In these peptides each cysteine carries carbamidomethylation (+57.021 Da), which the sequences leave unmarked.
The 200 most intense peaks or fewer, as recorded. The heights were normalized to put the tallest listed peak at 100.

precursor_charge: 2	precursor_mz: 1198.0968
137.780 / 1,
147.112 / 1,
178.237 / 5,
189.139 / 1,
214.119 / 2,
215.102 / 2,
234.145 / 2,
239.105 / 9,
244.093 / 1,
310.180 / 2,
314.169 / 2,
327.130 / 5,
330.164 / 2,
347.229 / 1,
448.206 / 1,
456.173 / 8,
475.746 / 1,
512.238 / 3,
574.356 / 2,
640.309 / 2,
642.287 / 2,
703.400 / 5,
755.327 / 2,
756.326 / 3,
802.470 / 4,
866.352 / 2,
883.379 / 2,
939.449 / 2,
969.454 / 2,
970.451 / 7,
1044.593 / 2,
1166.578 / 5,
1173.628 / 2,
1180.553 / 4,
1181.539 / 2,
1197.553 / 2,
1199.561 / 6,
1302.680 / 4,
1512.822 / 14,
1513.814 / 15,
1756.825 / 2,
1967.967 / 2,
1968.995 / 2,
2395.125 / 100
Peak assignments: 147.112 = y1 +K | 234.145 = y2 +S | 347.229 = y3 +I | 574.356 = y5 +NL | 703.400 = y6 +E | 802.470 = y7 +V | 1044.593 = y9 +LE | 1173.628 = y10 +E | 1302.680 = y11 +E | 1512.822 = y13 +PI | 1967.967 = y17 | 215.102 = b2 +VD | 314.169 = b3 +V | 883.379 = b8 | 866.352 = b8-NH3 | 1513.814 = y13 13C
Best candidate: VDVNPDNEPIEELEVENLISK [secure]
Modifications: none; Calculated monoisotopic mass: 2394.1802 Da; Explained intensity: 25%; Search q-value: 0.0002

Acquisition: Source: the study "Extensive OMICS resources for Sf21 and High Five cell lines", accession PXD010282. The study covers Spodoptera frugiperda and Trichoplusia ni. The sample: strain: High Five; material: cells; extract: tryptic peptides, high pH reversed-phase prefractionated; method: MaxQuant Andromeda peak list, HCD FTMS. Digest: trypsin. Note that fragments of known charge are reported as if singly charged.